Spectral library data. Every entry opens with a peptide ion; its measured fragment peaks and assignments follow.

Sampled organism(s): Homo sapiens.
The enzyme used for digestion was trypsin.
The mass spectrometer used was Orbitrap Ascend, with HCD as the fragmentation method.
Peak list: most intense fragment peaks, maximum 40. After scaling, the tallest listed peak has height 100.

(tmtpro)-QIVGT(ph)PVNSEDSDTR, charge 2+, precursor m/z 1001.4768
124.388   4%
175.119   8% (y1)
276.166   67% (y2)
405.278   6% (a1)
433.272   39% (b1)
478.225   19% (y4)
518.362   5% (a2)
546.356   22% (b2)
593.252   6% (y5)
645.425   23% (b3)
702.445   7% (b4)
785.484   55% (b5-H3PO4)
803.497   7%
809.326   5% (y7)
923.366   7% (y8)
930.472   6%
943.479   9%
952.486   100% (precursor-H3PO4 2+)
961.491   58%
992.467   7% (precursor-H2O 2+)
1101.478   7% (y10-H2O)
1102.466   4% (y10-NH3)
1119.489   84% (y10)
1202.530   5% (y11-H3PO4)
1259.550   17% (y12-H3PO4)
1277.555   6%
1358.620   12% (y13-H3PO4)
1376.626   4%
1426.754   4% (b11-H3PO4)
1456.595   4% (y13)
1471.700   13% (y14-H3PO4)
1489.712   4%
1628.805   11% (b13-H3PO4)
1725.814   5%
1726.800   6%
1742.833   15%
1746.843   7%
1747.843   10%
1748.850   13%
1761.836   5%
ID confidence: high, 99%

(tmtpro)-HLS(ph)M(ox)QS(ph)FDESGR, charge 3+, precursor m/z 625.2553
158.092   13% (y1-NH3)
175.119   21% (y1)
207.642   19%
221.640   12% (b1 2+)
305.214   14% (cleaved tag)
312.693   31% (b3-H3PO4 2+)
319.172   36% (y3)
340.214   31%
354.210   17%
380.729   14%
381.231   15%
386.210   16% (b4-H3PO4 2+)
394.724   16%
414.278   26% (a1)
418.240   12%
430.203   14% (y4-H2O)
436.242   11%
442.272   100% (b1)
448.215   43% (y4)
450.240   15% (b5-H3PO4 2+)
451.320   25%
452.750   18%
484.750   14%
532.928   29%
538.604   100%
553.932   14%
555.356   14% (b2)
559.937   73%
563.241   39% (y5)
565.940   12%
571.261   17%
576.324   12%
583.799   13%
592.597   31% (precursor-H3PO4 3+)
592.651   15%
710.307   32% (y6)
779.330   59% (y7-H3PO4)
890.362   25%
907.387   18% (y8-H3PO4)
1059.448   14%
ID confidence: high, 99%

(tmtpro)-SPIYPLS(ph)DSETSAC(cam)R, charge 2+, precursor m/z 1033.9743
175.119   3% (y1)
183.149   2%
230.170   3%
305.213   3% (cleaved tag)
318.122   2% (y2-NH3)
364.251   4% (a1)
392.246   25% (b1)
574.387   6% (a3)
594.265   4% (y5)
602.383   11% (b3)
737.452   3% (a4)
765.446   12% (b4)
810.340   13% (y7)
925.365   2% (y8)
926.368   2%
970.483   2%
976.481   9%
985.486   100%
994.490   11%
995.388   2%
1025.469   2% (precursor-NH3 2+)
1159.632   2% (b8-H3PO4)
1160.633   2% (b8-H3PO4 isotope)
1187.508   2%
1204.524   13% (y11-H3PO4)
1205.527   19% (y11-H3PO4 isotope)
1367.585   4% (y12-H3PO4)
1368.591   10%
1577.725   5% (y14-H3PO4)
1578.728   29%
1596.737   2%
1665.757   2%
1740.801   2%
1790.818   2%
1791.816   2%
1796.835   2%
1807.834   5%
1808.830   11%
1812.841   7%
1814.847   12%
ID confidence: high, 99%